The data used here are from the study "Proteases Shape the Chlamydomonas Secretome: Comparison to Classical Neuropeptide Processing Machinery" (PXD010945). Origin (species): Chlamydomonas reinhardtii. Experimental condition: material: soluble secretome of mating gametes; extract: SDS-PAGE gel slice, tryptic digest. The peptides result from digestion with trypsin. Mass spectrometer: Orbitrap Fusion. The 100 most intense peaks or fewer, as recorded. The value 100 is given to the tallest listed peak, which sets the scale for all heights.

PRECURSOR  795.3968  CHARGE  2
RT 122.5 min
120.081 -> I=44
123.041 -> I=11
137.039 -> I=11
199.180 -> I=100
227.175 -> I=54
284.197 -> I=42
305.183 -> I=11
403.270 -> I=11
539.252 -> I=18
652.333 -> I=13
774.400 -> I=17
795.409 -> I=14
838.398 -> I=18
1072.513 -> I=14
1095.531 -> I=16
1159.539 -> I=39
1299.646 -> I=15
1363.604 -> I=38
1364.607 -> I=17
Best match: LLGFSSFADLSM[Oxidation]ASK, confident, 99%
Modified residues: oxidation on M12 | Calculated mass: 1588.7807 Da | Error: -1.0 ppm | Explained intensity: 88% | Bond coverage: 8 of 14 | From protein: oligopeptidase A (CHLRE_13g572900v5, A0A2K3CZT0) | Organism: Chlamydomonas reinhardtii | Order taken from the database: S6-F7, A8-D9, S11-M12, A13-K15
Ion assignments:
199.18	a2
227.18	b2
120.08	imm. F
284.20	b3
1159.54	y11
1363.60	y13
539.25	y5
838.40	y8
1364.61	y13 iso1
774.40	y8-CH4SO
1095.53	y11-CH4SO
1072.51	y10
652.33	y6
305.18	y3